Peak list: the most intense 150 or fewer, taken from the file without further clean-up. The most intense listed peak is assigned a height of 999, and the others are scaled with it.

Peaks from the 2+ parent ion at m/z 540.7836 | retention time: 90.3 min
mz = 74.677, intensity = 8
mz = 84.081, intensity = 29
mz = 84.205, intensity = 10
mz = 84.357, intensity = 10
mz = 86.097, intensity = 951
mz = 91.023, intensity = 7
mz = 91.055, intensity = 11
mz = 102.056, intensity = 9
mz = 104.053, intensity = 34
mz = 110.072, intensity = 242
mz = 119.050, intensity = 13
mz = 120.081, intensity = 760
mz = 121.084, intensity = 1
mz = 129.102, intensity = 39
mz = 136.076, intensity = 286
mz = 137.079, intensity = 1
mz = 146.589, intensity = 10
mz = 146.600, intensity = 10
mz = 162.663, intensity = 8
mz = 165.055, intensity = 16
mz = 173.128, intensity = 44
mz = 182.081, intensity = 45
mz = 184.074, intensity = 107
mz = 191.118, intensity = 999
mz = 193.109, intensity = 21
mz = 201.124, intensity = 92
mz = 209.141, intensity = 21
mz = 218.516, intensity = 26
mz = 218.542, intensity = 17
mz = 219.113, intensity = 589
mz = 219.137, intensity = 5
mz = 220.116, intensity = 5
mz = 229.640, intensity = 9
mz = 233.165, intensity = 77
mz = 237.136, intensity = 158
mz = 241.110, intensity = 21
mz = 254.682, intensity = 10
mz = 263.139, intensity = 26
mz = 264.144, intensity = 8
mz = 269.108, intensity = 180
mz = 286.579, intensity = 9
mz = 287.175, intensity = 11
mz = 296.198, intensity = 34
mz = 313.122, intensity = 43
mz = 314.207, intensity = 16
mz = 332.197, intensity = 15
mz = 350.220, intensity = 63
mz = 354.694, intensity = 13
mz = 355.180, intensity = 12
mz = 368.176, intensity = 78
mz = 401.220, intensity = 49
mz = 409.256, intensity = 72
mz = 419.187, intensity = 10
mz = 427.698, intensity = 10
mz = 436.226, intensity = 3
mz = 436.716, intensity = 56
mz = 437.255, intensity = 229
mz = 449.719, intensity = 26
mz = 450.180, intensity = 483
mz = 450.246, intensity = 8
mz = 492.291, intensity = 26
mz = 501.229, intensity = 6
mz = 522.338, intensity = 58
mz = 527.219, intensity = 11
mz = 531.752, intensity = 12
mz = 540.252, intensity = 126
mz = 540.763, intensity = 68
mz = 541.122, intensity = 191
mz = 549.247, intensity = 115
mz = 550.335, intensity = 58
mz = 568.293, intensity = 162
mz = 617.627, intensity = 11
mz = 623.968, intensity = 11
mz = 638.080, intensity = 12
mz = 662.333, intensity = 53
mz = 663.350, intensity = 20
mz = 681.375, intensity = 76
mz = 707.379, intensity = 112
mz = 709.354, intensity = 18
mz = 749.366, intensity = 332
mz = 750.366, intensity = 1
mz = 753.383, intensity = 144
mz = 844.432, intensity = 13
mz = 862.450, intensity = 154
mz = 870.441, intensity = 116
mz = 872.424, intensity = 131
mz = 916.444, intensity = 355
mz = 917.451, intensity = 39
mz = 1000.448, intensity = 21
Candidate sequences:
1. AFISIVHMY, probability 0.99
Modifications: none
Chemical formula: C52H77N11O12S
Protein's organism: Homo sapiens
Precursor neutral mass: 1079.553 Da
Residues the ladder does not order: A1-F2
Identified fragments:
a2 191.12
Imm-L/I 86.10
Imm-F 120.08
b2 219.11
y3 450.18
y6 749.37
Imm-Y 136.08
Imm-H 110.07
SIVH internal 437.26
HM internal 269.11
VH internal 237.14
y7 862.45
y4 549.25
IS internal 201.12
VHM internal 368.18
IVH internal 350.22
y5 662.33
b4-H2O 401.22
y1 182.08
IS-CO internal 173.13
y2 313.12
Imm-M 104.05
ISI-H2O internal 296.20
VH-CO internal 209.14
HM-CO internal 241.11
ISI internal 314.21
b3 332.20
y7-H2O 844.43
b8 2+ 450.25
b2 isotope 220.12
Imm-F isotope 121.08
y6 isotope 750.37
Imm-Y isotope 137.08

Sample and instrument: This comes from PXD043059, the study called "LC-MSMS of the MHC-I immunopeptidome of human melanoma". Organism of origin: Homo sapiens. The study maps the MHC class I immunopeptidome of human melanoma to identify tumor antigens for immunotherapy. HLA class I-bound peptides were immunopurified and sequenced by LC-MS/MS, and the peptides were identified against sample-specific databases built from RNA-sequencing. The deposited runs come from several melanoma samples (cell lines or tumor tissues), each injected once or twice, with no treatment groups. Conditions of this sample: extract: MHC class I immunoprecipitated peptides. Was there a digestion step? No, the peptides were measured without protease treatment. MS used: orbitrap.